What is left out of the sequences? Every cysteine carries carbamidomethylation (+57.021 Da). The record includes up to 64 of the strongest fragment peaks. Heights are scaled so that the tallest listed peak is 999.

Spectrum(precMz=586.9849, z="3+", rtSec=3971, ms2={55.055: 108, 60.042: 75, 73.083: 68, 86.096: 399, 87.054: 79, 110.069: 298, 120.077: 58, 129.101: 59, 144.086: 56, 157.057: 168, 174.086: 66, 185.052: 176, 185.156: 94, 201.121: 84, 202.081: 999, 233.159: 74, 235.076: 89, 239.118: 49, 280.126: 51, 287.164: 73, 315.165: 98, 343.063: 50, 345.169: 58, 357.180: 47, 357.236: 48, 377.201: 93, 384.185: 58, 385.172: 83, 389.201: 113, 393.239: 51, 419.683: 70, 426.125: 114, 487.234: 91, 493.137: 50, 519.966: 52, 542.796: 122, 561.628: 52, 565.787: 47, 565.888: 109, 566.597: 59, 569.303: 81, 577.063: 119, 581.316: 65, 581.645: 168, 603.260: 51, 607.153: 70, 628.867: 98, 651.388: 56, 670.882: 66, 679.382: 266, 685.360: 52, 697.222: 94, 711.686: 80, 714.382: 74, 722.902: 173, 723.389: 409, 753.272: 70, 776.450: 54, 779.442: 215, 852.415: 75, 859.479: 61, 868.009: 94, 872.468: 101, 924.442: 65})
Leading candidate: SNLSTGNLIHASYLLR
ID confidence: 0.90
Lower-ranked matches: none in contention
Mods: none
Formula: C77H127N23O24
Precursor error: -5.4 ppm
Intensity explained: 44%
Cleavages seen: 6 of 15
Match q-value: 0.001
Protein match: 4-hydroxyphenylpyruvate dioxygenase (L484_020945, W9QP32)
Measured neutral mass: 1757.933 Da
Peak identities: imm L/I at 86.096, imm N at 87.054, imm H at 110.069, a2 at 174.086, b2 at 202.081, b3 at 315.165, b4-H2O at 384.185, b4-NH3 at 385.172, y14+++ at 519.966, parent-NH3+++ at 581.316, y11++ at 628.867, y5 at 651.388, y12-NH3++ at 670.882, y12++ at 679.382, y13-NH3++ at 714.382, y13++ at 722.902, y14++ at 779.442, y7 at 859.479

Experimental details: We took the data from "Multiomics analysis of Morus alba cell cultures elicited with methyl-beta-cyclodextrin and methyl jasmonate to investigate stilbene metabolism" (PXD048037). Sample organism: Morus alba. Digested with trypsin. Instrument used: 6550 iFunnel Q-TOF LC/MS. Fragmentation used: CID.